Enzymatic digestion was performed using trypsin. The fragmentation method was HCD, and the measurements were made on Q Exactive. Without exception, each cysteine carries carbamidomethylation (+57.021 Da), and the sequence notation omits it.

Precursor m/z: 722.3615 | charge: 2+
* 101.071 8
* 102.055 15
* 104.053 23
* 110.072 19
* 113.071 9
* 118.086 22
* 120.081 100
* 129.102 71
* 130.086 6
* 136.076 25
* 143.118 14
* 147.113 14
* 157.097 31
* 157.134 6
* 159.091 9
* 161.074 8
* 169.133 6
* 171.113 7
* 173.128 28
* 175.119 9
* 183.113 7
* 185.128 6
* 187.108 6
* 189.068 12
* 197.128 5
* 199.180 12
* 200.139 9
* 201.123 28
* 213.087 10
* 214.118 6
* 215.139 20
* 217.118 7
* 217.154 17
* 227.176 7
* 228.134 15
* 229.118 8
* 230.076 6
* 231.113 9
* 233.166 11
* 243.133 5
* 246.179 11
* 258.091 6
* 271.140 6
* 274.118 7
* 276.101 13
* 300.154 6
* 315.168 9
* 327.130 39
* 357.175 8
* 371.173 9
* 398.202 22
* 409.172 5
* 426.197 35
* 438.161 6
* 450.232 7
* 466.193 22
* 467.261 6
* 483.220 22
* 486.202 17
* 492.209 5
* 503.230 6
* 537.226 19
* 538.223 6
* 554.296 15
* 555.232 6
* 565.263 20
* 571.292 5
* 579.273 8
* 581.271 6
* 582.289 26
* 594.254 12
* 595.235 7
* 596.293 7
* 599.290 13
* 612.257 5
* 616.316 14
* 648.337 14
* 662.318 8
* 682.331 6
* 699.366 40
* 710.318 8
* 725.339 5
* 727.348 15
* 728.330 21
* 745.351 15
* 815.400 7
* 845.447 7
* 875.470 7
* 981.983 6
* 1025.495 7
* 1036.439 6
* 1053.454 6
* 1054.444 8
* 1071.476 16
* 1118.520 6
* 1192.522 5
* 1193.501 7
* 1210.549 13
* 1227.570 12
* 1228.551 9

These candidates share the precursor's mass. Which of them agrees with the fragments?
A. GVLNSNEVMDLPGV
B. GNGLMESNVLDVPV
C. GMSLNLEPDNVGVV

C.

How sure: 99%
Peaks accounted for:
118.09  y(1)
217.15  y(2)
699.37  y(7)
189.07  b(2)
276.10  b(3)
503.23  b(5)
616.32  b(6)
745.35  b(7)
1071.48  b(10)
1227.57  b(12)
682.33  y(7)-NH3
258.09  b(3)-H2O
371.17  b(4)-H2O
486.20  b(5)-NH3
599.29  b(6)-NH3
727.35  b(7)-H2O
728.33  b(7)-NH3
1053.45  b(10)-H2O
1054.44  b(10)-NH3
1210.55  b(12)-NH3
161.07  a(2)
271.14  int. NVG
315.17  int. SLN
327.13  int. PDN
357.18  int. NLE
426.20  int. PDNV
483.22  int. PDNVG
582.29  int. PDNVGV
102.06  imm. E
104.05  imm. M